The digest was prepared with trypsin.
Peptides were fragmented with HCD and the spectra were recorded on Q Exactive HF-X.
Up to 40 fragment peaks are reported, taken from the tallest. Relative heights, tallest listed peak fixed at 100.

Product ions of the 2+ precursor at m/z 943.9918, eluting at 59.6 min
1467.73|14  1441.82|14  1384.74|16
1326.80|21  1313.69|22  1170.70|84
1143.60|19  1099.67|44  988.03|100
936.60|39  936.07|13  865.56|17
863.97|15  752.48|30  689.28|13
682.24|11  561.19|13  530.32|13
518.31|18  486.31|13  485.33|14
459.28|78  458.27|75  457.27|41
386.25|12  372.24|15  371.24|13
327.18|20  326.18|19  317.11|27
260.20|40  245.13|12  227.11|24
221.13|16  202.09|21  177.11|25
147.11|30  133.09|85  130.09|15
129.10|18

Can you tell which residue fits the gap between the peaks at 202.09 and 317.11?
For a gap of 115.02, the match is aspartate (D), with residue mass 115.03.

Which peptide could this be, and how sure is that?
SNDEDGVAYAIHELILK
Assignment confidence: 0.99
Competing matches: nothing close

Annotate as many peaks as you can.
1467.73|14[unknown]  1441.82|14[y13]  1384.74|16[unknown]
1326.80|21[y12]  1313.69|22[unknown]  1170.70|84[y10]
1143.60|19[unknown]  1099.67|44[y9]  988.03|100[unknown]
936.60|39[y8]  936.07|13[unknown]  865.56|17[y7]
863.97|15[unknown]  752.48|30[y6]  689.28|13[unknown]
682.24|11[unknown]  561.19|13[b5]  530.32|13[unknown]
518.31|18[unknown]  486.31|13[unknown]  485.33|14[unknown]
459.28|78[unknown]  458.27|75[unknown]  457.27|41[unknown]
386.25|12[unknown]  372.24|15[unknown]  371.24|13[unknown]
327.18|20[unknown]  326.18|19[unknown]  317.11|27[b3]
260.20|40[y2]  245.13|12[unknown]  227.11|24[unknown]
221.13|16[unknown]  202.09|21[b2]  177.11|25[unknown]
147.11|30[y1]  133.09|85[unknown]  130.09|15[y1-NH3]
129.10|18[y1-H2O]

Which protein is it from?
Sugar-phosphatase (CKN69_11050, A0A7Z8CYH3, Carnobacterium divergens), residues 253 to 269 (not unique: other genes encoding it, 1).